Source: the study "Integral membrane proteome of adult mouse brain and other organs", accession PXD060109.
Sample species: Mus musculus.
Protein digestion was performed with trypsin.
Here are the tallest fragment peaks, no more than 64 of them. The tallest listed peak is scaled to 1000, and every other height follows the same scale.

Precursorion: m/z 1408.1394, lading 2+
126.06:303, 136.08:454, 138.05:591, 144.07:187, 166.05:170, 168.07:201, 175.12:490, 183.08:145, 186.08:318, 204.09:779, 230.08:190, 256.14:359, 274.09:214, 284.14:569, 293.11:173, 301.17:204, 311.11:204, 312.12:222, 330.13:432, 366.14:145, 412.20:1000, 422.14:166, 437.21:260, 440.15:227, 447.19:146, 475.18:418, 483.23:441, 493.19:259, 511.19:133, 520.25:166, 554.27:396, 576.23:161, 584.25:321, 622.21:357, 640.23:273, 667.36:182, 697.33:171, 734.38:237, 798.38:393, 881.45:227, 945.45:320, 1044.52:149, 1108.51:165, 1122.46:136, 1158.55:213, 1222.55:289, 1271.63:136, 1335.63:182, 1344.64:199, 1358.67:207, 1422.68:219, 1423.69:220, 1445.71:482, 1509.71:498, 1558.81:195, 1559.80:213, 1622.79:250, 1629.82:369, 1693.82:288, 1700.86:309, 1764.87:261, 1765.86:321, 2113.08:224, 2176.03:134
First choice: EAEYM(ox)PWQAALSSLNYFTLM(ox)FDR (99%)
Formula: C128H183N29O39S2 | Theoretical neutral mass: 2814.2669 Da | Precursor error: -1.0 ppm | Bonds covered: 17 of 22 | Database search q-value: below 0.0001 | Precursor neutral mass: 2814.264 Da | Order not shown by the fragments: E1-E3, P6-Q8, F21-D22
Fragment annotation: 412.20 is int. PWQ | 1509.71 is y12 | 175.12 is y1 | 1445.71 is y12-CH4SO | 136.08 is immonium Y | 483.23 is int. PWQA | 330.13 is b3 | 475.18 is b4-H2O | 554.27 is int. PWQAA | 798.38 is y6 | 1629.82 is y14-CH4SO | 622.21 is b5-H2O | 584.25 is y4 | 945.45 is y7 | 1700.86 is y15-CH4SO | 1222.55 is y9 | 1693.82 is y14 | 640.23 is b5 | 1764.87 is y15 | 437.21 is y3 | 493.19 is b4 | 1622.79 is y13 | 734.38 is y6-CH4SO | 881.45 is y7-CH4SO | 440.15 is int. EYM(ox) | 312.12 is b3-H2O | 1423.69 is y11 iso1 | 1422.68 is y11 | 1158.55 is y9-CH4SO | 1358.67 is y11-CH4SO | 1335.63 is y10 | 667.36 is int. PWQAAL | 697.33 is y5 | 422.14 is int. EYM(ox)-H2O | 520.25 is y4-CH4SO | 1108.51 is y8 | 576.23 is b5-CH4SO | 183.08 is b2-H2O | 1271.63 is y10-CH4SO | 1122.46 is b9 | 2176.03 is y18 | 511.19 is int. AEYM(ox)